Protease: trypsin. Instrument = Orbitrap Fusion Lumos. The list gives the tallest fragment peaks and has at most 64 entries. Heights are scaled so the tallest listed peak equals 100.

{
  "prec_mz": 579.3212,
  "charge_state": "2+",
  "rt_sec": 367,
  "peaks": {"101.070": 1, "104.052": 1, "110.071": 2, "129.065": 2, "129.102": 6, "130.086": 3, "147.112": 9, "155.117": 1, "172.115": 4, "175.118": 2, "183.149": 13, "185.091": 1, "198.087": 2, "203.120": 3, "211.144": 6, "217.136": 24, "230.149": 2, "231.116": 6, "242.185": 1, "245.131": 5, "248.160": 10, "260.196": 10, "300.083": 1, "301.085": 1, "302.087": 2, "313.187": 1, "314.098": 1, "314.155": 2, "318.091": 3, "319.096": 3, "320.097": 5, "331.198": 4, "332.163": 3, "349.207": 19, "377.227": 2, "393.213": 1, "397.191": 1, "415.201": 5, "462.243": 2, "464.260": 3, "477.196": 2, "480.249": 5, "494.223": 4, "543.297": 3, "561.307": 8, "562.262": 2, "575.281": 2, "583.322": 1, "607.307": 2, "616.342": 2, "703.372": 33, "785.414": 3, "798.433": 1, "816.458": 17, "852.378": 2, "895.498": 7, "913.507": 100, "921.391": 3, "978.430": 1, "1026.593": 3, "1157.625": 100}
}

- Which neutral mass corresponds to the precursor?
  The expression (m/z − 1.00728) × 2 evaluates to 1156.628 Da.

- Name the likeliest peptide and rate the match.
  #1 MLPLSERPSK, high

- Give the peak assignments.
  913.507,y8
1157.625,parent
703.372,y6
217.136,a2
816.458,y7
183.149,internal-LP-CO
147.112,y1
895.498,y8-H2O
211.144,internal-LP
129.102,y1-H2O
245.131,b2
331.198,y3
1026.593,y9
130.086,y1-NH3
616.342,y5
104.052,imm(M)
583.322,internal-PLSER
185.091,internal-PS
313.187,y3-H2O

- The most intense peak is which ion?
  The ion observed at m/z 913.507 is y8. It represents the last 8 residues (PLSERPSK), charge 1+.

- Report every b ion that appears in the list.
  b2.

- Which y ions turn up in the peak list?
  y1, y3, y5, y6, y7, y8 and y9.

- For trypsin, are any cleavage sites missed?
  Count: 0.